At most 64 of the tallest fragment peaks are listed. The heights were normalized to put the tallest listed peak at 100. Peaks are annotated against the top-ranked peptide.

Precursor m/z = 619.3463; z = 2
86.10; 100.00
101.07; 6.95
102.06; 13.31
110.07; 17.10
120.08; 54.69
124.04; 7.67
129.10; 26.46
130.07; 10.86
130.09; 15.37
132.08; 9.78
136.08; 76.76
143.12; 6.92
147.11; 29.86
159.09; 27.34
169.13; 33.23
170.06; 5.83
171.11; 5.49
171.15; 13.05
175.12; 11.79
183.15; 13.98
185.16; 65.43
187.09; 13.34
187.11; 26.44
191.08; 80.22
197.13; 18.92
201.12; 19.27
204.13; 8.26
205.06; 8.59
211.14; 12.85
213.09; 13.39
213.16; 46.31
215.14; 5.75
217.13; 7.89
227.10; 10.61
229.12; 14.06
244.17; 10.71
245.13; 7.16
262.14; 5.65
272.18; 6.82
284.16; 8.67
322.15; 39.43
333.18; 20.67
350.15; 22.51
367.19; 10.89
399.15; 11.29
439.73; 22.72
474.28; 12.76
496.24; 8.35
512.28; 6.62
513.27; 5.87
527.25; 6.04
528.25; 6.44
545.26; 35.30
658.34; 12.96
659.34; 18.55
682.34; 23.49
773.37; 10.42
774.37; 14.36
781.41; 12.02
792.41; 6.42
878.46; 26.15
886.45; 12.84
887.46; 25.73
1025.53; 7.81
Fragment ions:
* 147.11 = y1 +K
* 204.13 = y2 +G
* 367.19 = y3 +Y
* 496.24 = y4 +E
* 682.34 = y6 +SV
* 781.41 = y7 +V
* 878.46 = y8 +P
* 439.73 = y8++
* 1025.53 = y9 +F
* 513.27 = y9++
* 213.16 = b2 +VI
* 129.10 = y1-H2O
* 130.09 = y1-NH3
* 187.11 = y2-NH3
* 185.16 = a2
* 169.13 = int PV-CO
* 197.13 = int PV
* 201.12 = int VE-CO
* 217.13 = int FP-CO
* 229.12 = int VE
* 245.13 = int FP
* 284.16 = int PVS
* 86.10 = immonium L/I
* 102.06 = immonium E
* 120.08 = immonium F
* 136.08 = immonium Y
Suggested sequence: VIFPVSVEYGK, 99%
PTMs: none; Molecular formula: C60H92N12O16; Backbone bonds with an ion: 8 of 10; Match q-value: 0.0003; Protein match: Dynein heavy chain, cytoplasmic (dhc-1, Q19020); Protein positions: 1068-1078; Taxon: Caenorhabditis elegans; Residues whose order the peaks leave open: V1-I2, S6-V7
Likely co-fragmented peptide: YWLDLPDGEK (2+, m/z 618.30): y3 333.18, b2 350.15, y5 545.26, y6 658.34, y7 773.37, y8 886.45

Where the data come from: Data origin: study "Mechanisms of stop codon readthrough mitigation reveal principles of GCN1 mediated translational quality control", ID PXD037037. The study's record names Caenorhabditis elegans and Homo sapiens. Protease for the digest: trypsin. Instrument: Q Exactive HF; fragmentation: HCD.